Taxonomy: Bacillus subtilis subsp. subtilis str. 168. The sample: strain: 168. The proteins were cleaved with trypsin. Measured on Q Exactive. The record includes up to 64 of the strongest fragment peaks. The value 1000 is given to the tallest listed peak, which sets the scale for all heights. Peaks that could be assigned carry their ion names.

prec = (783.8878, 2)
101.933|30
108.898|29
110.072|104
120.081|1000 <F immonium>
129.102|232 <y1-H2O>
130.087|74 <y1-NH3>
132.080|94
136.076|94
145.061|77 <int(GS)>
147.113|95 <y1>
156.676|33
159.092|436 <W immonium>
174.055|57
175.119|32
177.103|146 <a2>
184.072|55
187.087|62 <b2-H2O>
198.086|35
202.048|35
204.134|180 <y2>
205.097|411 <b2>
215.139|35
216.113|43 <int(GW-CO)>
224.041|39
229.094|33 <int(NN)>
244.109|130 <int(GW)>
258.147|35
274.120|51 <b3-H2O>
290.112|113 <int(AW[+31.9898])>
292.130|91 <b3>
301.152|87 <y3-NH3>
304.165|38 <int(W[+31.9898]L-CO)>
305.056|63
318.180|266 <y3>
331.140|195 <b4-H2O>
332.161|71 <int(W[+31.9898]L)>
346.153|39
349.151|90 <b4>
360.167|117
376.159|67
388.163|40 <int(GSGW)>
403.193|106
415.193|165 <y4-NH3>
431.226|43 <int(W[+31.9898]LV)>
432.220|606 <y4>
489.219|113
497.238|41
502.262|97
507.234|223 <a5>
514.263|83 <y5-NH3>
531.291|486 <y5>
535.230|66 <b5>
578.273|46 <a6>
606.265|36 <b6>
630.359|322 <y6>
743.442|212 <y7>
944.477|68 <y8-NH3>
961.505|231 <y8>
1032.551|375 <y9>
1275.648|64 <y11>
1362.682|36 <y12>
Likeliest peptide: FGSGWAW[+31.9898]LVVNNGK
Confidence: high
Competing matches: none found
Modifications: dioxidation on W7
Chemical formula: C73H103N19O20
Calculated mass: 1565.7627 Da
Cleavages seen: 12 of 13
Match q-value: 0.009
From protein: Superoxide dismutase [Mn] (sodA, P54375)
Residues: 127-140
Protein's organism: Bacillus subtilis
Measured neutral mass: 1565.761 Da